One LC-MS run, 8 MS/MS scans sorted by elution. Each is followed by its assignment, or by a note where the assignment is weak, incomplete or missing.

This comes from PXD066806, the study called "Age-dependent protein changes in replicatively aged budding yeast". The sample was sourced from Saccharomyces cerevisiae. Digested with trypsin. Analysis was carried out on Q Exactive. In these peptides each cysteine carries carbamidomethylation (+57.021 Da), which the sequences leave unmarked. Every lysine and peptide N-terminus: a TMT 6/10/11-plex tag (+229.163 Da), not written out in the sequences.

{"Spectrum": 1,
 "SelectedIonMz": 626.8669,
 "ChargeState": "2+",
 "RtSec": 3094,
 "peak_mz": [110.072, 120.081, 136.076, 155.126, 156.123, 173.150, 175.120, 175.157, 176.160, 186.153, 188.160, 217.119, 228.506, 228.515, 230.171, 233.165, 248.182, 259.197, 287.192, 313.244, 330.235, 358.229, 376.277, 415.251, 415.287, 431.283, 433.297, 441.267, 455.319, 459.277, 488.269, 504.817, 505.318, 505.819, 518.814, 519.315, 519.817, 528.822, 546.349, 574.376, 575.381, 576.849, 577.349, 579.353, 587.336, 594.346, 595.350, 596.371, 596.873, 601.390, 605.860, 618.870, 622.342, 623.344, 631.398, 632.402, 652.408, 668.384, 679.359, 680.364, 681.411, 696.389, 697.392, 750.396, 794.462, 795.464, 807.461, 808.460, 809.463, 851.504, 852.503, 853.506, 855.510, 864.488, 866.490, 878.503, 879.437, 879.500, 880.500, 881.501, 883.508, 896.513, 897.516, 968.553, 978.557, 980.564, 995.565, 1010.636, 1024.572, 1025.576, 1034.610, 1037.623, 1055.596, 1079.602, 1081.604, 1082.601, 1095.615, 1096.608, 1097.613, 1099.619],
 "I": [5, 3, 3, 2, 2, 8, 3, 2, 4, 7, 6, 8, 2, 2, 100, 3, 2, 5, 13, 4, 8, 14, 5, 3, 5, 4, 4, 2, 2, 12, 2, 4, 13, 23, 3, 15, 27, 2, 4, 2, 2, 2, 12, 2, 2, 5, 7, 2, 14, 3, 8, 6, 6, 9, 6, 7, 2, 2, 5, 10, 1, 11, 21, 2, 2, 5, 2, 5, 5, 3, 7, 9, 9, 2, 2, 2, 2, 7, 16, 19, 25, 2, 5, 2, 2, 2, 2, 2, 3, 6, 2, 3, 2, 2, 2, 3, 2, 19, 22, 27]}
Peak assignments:
ion	m/z
Imm-Y	136.076
y2	217.119
intact tag	230.171
a1	259.197
b1	287.192
a2	330.235
b2	358.229
a3	431.283
b3-H2O	441.267
b3	459.277
b6++	518.814
y3	574.376
a4	594.346
b4	622.342
y4	631.398
b5	679.359
y5	794.462
Candidates:
  GATYGKPT: moderate
Measured neutral mass: 1251.719 Da

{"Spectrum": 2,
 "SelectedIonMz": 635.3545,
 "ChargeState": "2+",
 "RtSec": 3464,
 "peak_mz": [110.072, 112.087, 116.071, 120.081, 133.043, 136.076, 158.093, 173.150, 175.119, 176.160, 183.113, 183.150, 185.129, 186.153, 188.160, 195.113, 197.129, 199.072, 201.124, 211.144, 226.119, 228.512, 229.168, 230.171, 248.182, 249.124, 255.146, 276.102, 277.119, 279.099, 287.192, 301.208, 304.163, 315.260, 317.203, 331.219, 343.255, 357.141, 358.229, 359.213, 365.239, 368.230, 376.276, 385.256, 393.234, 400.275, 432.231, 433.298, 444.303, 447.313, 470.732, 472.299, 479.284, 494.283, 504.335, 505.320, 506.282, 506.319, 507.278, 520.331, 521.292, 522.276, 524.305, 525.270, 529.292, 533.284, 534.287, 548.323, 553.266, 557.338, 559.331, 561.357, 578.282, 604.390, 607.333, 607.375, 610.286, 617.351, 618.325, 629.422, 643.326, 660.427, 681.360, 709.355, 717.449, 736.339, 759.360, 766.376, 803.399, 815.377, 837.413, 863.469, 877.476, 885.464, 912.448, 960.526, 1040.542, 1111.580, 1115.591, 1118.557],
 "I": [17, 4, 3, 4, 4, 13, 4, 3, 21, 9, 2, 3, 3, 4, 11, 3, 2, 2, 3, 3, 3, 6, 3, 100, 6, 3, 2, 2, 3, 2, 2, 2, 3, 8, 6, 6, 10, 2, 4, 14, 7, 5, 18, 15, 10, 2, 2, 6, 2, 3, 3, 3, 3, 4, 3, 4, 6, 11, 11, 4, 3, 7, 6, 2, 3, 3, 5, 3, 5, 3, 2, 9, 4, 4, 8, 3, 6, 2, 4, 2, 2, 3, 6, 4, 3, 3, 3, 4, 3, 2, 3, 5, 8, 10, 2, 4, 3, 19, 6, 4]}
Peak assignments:
ion	m/z
Imm-C(cam)	133.043
Imm-Y	136.076
intact tag	230.171
a1	365.239
y1	376.276
b1	393.234
y2	433.298
y3	504.335
a2	525.270
b2	553.266
y4	561.357
b3	610.286
y5	660.427
a4	681.360
b4	709.355
y6	717.449
b5	766.376
b6	837.413
y7	877.476
Candidates:
  YCGVGAGK: very strong
Formula: C50[13C]8H94N12[15N]2O15S
Precursor error: -0.7 ppm
Measured neutral mass: 1268.694 Da
Order not fixed by the main ion series: none

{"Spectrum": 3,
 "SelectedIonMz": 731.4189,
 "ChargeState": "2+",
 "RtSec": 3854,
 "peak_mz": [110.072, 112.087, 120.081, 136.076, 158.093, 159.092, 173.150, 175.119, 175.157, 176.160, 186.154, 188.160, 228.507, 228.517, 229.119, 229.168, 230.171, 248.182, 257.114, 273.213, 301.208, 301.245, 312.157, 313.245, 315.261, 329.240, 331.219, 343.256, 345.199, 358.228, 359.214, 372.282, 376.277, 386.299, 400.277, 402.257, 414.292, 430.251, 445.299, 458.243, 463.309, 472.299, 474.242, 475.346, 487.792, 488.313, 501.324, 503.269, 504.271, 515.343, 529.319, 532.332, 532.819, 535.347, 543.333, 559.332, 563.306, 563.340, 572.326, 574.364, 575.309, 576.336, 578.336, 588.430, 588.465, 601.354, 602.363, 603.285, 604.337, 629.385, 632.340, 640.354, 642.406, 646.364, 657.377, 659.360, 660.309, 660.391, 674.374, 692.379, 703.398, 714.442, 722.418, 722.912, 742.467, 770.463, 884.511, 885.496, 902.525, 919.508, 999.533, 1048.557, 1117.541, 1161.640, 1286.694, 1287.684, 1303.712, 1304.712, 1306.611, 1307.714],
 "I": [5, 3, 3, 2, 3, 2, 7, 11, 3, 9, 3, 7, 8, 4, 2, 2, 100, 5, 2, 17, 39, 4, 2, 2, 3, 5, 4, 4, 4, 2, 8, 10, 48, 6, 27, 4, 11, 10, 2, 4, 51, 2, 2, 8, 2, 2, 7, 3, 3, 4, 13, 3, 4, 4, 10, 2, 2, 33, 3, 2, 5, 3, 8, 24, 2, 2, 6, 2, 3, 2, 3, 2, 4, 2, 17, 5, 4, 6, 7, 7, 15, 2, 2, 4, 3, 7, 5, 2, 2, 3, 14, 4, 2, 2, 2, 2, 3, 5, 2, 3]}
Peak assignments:
ion	m/z
intact tag	230.171
a1	273.213
b1	301.208
y1	376.277
a2	386.299
b2	414.292
y2-H2O	445.299
y2	463.309
a3	515.343
b3	543.333
y3	578.336
a4	629.385
b4-NH3	640.354
b4	657.377
y4-H2O	674.374
y4	692.379
p-H2O++	722.418
p-NH3++	722.912
a5	742.467
b5	770.463
b6	884.511
y6	919.508
b7	999.533
y7	1048.557
y8	1161.640
Candidates:
  AIENINN[+0.9840]SK: very strong
Formula: C57[13C]8H110N14[15N]2O21
Precursor error: -0.6 ppm
Measured neutral mass: 1460.823 Da
Order not fixed by the main ion series: none

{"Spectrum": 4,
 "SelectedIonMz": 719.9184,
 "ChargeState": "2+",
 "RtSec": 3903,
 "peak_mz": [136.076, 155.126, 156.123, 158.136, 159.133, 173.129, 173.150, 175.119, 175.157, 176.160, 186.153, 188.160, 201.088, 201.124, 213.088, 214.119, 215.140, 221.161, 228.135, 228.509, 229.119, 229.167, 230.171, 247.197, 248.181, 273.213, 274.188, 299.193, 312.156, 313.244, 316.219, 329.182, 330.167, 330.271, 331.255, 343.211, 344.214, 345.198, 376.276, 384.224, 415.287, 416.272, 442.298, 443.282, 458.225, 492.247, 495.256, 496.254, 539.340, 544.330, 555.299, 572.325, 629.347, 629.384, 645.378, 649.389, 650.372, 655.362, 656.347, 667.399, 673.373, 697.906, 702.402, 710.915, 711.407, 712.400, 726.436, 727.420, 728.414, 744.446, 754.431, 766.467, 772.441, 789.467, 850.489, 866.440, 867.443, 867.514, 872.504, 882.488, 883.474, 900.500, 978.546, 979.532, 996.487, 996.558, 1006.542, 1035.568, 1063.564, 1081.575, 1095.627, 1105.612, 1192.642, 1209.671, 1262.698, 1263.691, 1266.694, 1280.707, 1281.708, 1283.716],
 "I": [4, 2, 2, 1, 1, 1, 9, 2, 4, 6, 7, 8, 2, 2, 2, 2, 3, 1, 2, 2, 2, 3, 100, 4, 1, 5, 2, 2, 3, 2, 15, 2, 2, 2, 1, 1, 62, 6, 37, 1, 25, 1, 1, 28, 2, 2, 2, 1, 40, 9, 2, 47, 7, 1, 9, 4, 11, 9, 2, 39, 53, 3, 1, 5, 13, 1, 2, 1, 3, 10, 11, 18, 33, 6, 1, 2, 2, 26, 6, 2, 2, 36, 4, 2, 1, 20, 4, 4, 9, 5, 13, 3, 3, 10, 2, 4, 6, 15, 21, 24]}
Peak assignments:
ion	m/z
Imm-Y	136.076
int TV-CO	173.129
int TV	201.124
int VQ	228.135
int VE	229.119
intact tag	230.171
int VET-H2O	312.156
a1	316.219
int TVQ	329.182
int VET	330.167
b1	344.214
y1	376.276
a2	415.287
b2	443.282
int ETVQ	458.225
int TVQY	492.247
y2	539.340
a3	544.330
b3-NH3	555.299
b3	572.325
a4	645.378
y3-H2O	649.389
y3-NH3	650.372
b4-H2O	655.362
b4-NH3	656.347
y3	667.399
b4	673.373
p-H2O++	710.915
p-NH3++	711.407
a5	744.446
b5-H2O	754.431
y4	766.467
b5	772.441
y5-NH3	850.489
y5	867.514
a6	872.504
b6-H2O	882.488
b6-NH3	883.474
b6	900.500
y6-H2O	978.546
y6-NH3	979.532
y6	996.558
a7	1035.568
b7	1063.564
y7	1095.627
Candidates:
  NVETVQYK: very strong
Formula: C59[13C]8H109N13[15N]2O19
Precursor error: -0.7 ppm
Measured neutral mass: 1437.822 Da
Order not fixed by the main ion series: none

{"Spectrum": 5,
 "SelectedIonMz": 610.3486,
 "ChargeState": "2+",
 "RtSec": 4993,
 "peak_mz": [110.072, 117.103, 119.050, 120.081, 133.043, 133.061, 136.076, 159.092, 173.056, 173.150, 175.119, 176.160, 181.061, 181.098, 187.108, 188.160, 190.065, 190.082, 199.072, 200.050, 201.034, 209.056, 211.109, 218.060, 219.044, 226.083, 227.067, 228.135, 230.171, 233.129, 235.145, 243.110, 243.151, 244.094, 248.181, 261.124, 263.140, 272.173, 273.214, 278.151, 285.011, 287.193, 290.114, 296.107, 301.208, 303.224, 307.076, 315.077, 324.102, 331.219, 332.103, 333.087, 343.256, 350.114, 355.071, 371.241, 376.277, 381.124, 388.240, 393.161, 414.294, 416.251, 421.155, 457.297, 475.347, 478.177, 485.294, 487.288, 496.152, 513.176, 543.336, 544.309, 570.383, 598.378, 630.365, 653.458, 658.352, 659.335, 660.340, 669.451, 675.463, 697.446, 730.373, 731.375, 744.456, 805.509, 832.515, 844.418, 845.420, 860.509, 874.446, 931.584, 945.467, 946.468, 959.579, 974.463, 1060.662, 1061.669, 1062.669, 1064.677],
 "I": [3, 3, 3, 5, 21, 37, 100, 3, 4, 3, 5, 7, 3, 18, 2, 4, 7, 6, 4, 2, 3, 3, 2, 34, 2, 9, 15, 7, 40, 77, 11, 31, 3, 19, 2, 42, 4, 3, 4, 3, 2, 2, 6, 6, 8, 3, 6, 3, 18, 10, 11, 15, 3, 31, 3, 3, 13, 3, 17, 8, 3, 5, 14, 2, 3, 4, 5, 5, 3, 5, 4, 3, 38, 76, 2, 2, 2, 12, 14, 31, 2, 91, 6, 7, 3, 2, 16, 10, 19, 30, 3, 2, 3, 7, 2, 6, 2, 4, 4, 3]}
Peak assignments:
ion	m/z
y1	133.061
Imm-Y	136.076
intact tag	230.171
y2-H2O	243.110
y2-NH3	244.094
a1	303.224
b1	331.219
b2	388.240
a3	457.297
b3	485.294
a4	570.383
b4	598.378
a5	669.451
b5	697.446
a6	832.515
b6	860.509
a7	931.584
b7	959.579
Candidates:
  TGPIVYVQN: very strong
Formula: C53[13C]4H91N12[15N]O16
Precursor error: +1.2 ppm
Measured neutral mass: 1218.683 Da
Order not fixed by the main ion series: none

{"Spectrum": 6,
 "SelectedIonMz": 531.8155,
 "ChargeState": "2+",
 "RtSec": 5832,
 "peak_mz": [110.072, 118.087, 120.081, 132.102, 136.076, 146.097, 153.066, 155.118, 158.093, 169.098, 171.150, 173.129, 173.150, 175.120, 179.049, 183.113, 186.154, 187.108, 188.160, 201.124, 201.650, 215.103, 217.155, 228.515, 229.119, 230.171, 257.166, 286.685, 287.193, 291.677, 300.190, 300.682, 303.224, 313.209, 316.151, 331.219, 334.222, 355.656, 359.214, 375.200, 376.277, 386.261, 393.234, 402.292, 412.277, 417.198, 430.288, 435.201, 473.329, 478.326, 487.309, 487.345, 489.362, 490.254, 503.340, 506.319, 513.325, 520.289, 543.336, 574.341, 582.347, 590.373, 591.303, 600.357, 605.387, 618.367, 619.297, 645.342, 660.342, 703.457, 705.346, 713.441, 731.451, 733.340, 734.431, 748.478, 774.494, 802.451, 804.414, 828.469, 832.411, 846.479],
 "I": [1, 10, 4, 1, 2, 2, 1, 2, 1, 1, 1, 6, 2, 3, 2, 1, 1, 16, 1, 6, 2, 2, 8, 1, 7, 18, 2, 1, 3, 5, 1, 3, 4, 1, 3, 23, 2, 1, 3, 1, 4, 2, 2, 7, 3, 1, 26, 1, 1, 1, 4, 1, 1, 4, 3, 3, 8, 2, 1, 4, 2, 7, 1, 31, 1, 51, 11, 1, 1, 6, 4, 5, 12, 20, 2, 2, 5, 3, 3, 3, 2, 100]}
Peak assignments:
ion	m/z
y1	118.087
int VT-CO	173.129
int VT-H2O	183.113
int DV-CO	187.108
int VT	201.124
int DV	215.103
y2	217.155
int LD	229.119
intact tag	230.171
a1	303.224
int SLD	316.151
b1	331.219
a2	402.292
b2-H2O	412.277
int TSLD	417.198
b2	430.288
a3	503.340
b3-H2O	513.325
a4	590.373
b4-H2O	600.357
b4	618.367
a5	703.457
b5-H2O	713.441
b5	731.451
b6-H2O	828.469
b6	846.479
Candidates:
  TVTSLDVV: very strong
Formula: C44[13C]4H84N9[15N]O16
Precursor error: -0.6 ppm
Measured neutral mass: 1061.616 Da
Order not fixed by the main ion series: T3-S4

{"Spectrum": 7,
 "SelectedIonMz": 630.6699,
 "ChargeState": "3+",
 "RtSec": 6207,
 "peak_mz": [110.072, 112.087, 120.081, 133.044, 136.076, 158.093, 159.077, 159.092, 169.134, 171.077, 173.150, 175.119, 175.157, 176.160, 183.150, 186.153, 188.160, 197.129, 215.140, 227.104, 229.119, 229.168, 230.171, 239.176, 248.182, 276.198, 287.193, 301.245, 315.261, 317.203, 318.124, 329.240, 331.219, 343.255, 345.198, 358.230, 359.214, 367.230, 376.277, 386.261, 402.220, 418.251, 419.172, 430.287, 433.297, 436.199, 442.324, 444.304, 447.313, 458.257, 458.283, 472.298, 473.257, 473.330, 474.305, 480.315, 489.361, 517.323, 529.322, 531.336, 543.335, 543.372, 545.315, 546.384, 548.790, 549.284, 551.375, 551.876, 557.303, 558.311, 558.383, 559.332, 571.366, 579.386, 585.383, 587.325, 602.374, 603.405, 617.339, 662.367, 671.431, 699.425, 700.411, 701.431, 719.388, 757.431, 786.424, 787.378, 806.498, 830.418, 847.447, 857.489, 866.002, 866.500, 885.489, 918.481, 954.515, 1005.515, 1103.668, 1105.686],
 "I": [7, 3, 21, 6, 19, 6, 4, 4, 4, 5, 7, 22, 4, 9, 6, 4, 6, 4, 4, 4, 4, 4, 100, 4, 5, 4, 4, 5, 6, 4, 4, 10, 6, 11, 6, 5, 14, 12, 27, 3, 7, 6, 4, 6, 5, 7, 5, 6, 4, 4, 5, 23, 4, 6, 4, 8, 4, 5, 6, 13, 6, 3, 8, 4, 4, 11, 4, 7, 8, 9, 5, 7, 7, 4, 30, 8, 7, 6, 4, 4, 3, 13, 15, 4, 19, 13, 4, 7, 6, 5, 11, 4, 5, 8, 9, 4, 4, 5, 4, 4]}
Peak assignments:
ion	m/z
Imm-R-NH3	112.087
Imm-C(cam)	133.044
y1-NH3	158.093
y1	175.119
intact tag	230.171
y2-NH3	318.124
a1	331.219
b1	359.214
y3-NH3	419.172
y3	436.199
a2	444.304
b2	472.298
y4	549.284
b3	585.383
y5	662.367
b4	700.411
y6	719.388
b5	757.431
y7-NH3	830.418
y7	847.447
b6	885.489
y8	918.481
b7-H2O	954.515
y9	1005.515
Candidates:
  ELLN[+0.9840]GQSAQGIITCR: strong
Formula: C76[13C]4H137N22[15N]O27S
Precursor error: -0.0 ppm
Measured neutral mass: 1888.988 Da
Order not fixed by the main ion series: T13-C14

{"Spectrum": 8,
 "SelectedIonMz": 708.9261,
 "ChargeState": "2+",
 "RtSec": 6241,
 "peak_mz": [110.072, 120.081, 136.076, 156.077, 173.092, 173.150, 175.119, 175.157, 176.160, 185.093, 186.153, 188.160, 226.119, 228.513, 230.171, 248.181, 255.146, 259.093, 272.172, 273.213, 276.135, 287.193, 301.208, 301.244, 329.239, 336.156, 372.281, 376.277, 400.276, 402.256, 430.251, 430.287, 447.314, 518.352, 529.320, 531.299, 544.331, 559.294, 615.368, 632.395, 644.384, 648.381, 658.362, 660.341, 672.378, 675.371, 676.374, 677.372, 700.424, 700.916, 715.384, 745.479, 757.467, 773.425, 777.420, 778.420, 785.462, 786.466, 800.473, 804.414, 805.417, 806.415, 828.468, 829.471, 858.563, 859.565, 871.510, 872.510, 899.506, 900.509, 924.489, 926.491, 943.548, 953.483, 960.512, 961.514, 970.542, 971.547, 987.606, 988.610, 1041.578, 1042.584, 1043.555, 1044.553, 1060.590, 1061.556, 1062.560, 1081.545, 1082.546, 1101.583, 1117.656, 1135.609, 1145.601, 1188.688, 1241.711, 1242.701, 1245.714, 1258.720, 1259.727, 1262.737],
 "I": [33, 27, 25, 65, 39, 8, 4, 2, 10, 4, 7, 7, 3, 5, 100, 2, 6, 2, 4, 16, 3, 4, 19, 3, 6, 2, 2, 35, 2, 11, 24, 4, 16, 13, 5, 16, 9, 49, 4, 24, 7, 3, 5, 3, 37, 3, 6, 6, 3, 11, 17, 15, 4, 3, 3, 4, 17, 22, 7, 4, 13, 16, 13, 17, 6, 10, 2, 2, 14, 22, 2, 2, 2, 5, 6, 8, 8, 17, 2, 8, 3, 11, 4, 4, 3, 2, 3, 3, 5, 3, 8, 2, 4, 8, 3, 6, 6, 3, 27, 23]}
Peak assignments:
ion	m/z
intact tag	230.171
a1	273.213
b1	301.208
y1	376.277
a2	402.256
b2	430.251
y2-NH3	430.287
y2	447.314
y3	518.352
a3	531.299
b3	559.294
y4-NH3	615.368
y4	632.395
a4	644.384
b4	672.378
y5	745.479
a5	757.467
b5	785.462
y6	858.563
a6	871.510
b6	899.506
b7	970.542
y7	987.606
b8	1041.578
Candidates:
  AEELINAAK: very strong
Formula: C57[13C]8H111N13[15N]2O19
Precursor error: -0.9 ppm
Measured neutral mass: 1415.838 Da
Order not fixed by the main ion series: none